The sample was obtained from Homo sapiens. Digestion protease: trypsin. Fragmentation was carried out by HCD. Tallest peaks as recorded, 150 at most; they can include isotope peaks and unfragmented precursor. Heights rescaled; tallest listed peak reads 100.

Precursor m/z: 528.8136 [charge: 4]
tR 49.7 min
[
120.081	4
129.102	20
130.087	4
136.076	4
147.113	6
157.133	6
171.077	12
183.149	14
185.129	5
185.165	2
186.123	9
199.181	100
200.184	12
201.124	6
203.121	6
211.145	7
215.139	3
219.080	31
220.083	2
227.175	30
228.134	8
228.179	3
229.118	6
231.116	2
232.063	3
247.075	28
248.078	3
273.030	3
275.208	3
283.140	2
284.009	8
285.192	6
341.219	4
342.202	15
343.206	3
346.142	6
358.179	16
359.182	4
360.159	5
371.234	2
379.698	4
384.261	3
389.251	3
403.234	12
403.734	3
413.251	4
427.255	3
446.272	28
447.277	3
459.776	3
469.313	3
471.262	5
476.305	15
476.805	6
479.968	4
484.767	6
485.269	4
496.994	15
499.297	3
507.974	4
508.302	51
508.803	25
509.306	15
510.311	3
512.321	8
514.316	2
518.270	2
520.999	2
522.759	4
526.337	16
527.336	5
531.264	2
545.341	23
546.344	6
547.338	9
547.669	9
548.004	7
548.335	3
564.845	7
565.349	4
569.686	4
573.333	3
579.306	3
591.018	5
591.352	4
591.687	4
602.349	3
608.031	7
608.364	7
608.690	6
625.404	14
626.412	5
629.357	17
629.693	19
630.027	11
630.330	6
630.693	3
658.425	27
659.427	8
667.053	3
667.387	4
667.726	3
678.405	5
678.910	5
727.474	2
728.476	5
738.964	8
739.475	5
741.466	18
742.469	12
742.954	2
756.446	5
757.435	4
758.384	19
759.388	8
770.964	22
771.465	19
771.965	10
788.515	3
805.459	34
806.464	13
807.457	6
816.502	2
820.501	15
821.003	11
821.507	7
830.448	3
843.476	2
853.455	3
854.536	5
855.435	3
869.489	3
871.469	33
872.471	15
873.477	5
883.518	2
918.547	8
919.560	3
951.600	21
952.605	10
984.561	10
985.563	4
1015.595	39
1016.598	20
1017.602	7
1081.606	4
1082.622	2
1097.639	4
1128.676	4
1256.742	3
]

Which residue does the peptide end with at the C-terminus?
Lysine, symbol K.

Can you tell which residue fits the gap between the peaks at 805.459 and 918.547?
Between the peaks lies a gap of 113.088, matching leucine or isoleucine (L/I), for which the residue mass is 113.084.

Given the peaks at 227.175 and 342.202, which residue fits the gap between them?
That is a gap of 115.027, so it matches aspartate (D) (residue mass 115.027).

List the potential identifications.
LLDMVGKVQIPIM(+15.99)LVGNKK, probability 99%

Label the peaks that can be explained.
129.102  y1-H2O+
130.087  y1-NH3+
147.113  y1+
183.149  int. IP-CO
186.123  int. GK
199.181  a2+
200.184  a2+ iso1
201.124  int. LD-CO
203.121  int. MV-CO
211.145  int. IP
219.080  int. DM-CO
220.083  int. DM-CO iso1
227.175  b2+
228.134  int. VQ
228.179  b2+ iso1
229.118  int. LD
231.116  int. MV
247.075  int. DM
248.078  int. DM iso1
275.208  y2+
285.192  int. VGK
341.219  int. VQI
342.202  b3+
343.206  b3+ iso1
346.142  int. DMV
358.179  int. PIM(+15.99)
359.182  int. PIM(+15.99) iso1
360.159  int. LDM
371.234  y7-CH4SO++
384.261  int. VGKV
389.251  y3+
403.234  y7++
403.734  y7++ iso1
413.251  int. GKVQ
446.272  y4+
447.277  y4+ iso1
459.776  y8++
469.313  int. KVQI
471.262  int. IPIM(+15.99)
476.305  y9-CH4SO++
476.805  y9-CH4SO++ iso1
508.302  y9++
508.803  y9++ iso1
509.306  y9++ iso2
514.316  y14+++
545.341  y5+
546.344  y5+ iso1
547.338  y15+++
547.669  y15+++ iso1
548.004  y15+++ iso2
548.335  y15+++ iso3
564.845  y10++
565.349  y10++ iso1
591.018  y16+++
591.352  y16+++ iso1
591.687  y16+++ iso2
629.357  y17+++
629.693  y17+++ iso1
630.027  y17+++ iso2
658.425  y6+
659.427  y6+ iso1
667.053  y18+++
667.387  y18+++ iso1
667.726  y18+++ iso2
678.405  y12++
678.910  y12++ iso1
738.964  y14-CH4SO++
741.466  y7-CH4SO+
742.469  y7-CH4SO+ iso1
757.435  b7+
770.964  y14++
771.465  y14++ iso1
771.965  y14++ iso2
805.459  y7+
806.464  y7+ iso1
820.501  y15++
821.003  y15++ iso1
821.507  y15++ iso2
918.547  y8+
951.600  y9-CH4SO+
952.605  y9-CH4SO+ iso1
984.561  b9+
985.563  b9+ iso1
1015.595  y9+
1016.598  y9+ iso1
1017.602  y9+ iso2
1097.639  b10+
1128.676  y10+
1256.742  y11+

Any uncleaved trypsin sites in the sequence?
Yes; the enzyme missed 2, after K7 and K18.

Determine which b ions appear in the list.
b2, b3, b7, b9 and b10.